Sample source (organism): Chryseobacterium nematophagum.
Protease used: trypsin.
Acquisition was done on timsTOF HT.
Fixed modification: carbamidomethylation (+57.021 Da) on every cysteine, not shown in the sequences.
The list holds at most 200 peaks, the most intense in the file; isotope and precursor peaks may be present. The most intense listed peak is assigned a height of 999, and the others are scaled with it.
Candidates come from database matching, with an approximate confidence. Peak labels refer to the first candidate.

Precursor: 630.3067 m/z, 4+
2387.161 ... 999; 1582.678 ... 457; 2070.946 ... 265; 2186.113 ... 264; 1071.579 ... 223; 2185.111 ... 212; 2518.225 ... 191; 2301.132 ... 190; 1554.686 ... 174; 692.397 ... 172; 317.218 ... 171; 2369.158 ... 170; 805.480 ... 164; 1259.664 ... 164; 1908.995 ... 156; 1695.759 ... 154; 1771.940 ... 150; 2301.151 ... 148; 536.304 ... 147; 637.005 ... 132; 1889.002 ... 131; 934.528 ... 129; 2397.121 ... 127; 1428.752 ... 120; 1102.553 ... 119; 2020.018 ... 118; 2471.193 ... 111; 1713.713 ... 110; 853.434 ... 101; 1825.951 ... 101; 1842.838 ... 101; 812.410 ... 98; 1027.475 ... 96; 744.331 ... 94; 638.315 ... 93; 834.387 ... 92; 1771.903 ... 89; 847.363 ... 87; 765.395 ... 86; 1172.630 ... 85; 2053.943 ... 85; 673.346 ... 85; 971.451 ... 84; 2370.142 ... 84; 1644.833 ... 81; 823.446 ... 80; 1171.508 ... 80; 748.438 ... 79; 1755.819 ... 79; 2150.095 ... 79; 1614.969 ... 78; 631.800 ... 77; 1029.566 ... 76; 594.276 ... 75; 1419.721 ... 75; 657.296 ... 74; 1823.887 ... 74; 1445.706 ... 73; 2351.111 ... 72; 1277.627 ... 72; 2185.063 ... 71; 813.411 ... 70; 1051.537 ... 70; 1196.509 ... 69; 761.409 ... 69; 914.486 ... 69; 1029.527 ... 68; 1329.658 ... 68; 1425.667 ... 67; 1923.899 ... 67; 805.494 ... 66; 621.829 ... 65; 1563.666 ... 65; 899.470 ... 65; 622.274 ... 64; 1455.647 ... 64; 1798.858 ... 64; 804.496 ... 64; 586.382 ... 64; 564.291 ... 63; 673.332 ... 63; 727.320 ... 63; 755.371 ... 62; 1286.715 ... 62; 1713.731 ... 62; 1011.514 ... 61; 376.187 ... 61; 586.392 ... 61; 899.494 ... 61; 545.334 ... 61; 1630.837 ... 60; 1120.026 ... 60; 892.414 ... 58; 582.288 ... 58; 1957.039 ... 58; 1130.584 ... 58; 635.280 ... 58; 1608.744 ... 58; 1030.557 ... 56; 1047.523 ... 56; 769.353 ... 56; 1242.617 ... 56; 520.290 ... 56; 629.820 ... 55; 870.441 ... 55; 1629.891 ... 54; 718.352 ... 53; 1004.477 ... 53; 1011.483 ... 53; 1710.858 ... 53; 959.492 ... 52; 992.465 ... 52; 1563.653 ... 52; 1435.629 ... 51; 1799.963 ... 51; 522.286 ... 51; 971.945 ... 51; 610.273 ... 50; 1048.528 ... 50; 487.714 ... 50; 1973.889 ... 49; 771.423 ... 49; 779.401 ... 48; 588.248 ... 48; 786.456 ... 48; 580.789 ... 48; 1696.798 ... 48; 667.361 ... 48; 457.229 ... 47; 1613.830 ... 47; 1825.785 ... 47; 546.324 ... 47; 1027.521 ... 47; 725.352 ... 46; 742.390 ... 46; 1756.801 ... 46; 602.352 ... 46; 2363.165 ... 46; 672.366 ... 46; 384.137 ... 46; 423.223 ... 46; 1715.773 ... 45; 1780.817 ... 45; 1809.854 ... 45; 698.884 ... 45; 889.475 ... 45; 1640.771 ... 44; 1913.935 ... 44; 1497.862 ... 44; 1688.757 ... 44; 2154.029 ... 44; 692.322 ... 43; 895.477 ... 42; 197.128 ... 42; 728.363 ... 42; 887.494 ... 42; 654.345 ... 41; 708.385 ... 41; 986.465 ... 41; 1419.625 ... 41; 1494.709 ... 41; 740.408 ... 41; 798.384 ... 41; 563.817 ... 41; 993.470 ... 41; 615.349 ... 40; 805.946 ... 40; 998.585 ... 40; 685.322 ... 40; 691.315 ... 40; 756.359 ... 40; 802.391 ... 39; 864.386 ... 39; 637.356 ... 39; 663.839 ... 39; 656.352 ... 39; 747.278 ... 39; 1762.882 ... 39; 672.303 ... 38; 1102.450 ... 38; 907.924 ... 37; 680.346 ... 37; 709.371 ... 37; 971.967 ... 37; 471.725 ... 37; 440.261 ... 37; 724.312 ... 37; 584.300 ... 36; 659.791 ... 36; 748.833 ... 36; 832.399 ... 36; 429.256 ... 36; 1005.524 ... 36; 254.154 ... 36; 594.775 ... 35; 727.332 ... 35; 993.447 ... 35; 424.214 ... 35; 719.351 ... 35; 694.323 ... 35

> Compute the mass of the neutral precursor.
The neutral mass is 2517.198 Da, from (m/z − 1.00728) × 4.

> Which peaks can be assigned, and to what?
317.218 = y3 | 545.334 = y5 | 692.397 = y6 | 805.480 = y7 | 934.528 = y8 | 1071.579 = y9 | 536.304 = y9++ | 1172.630 = y10 | 765.395 = y13++ | 1771.940 = y15 | 1908.995 = y16 | 637.005 = y16+++ | 2185.111 = y18 | 2387.161 = y20 | 747.278 = b6 | 724.312 = b12++ | 1713.713 = b14 | 1973.889 = b16 | 698.884 = y12-H2O++ | 2020.018 = y17-H2O | 2369.158 = y20-H2O | 376.187 = int(FVE) | 2186.113 = y18 isotope | 2370.142 = y20-H2O isotope

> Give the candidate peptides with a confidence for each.
MSDFEHKNDELTHEIFVELGK
Confidence: confident
Competing matches: none

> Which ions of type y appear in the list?
y3, y5, y6, y7, y8, y9, y10, y13, y15, y16, y18 and y20.

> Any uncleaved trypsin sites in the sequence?
1; cleavage was missed after K7.

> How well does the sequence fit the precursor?
The error is +5.2 ppm relative to the theoretical m/z of 630.3034.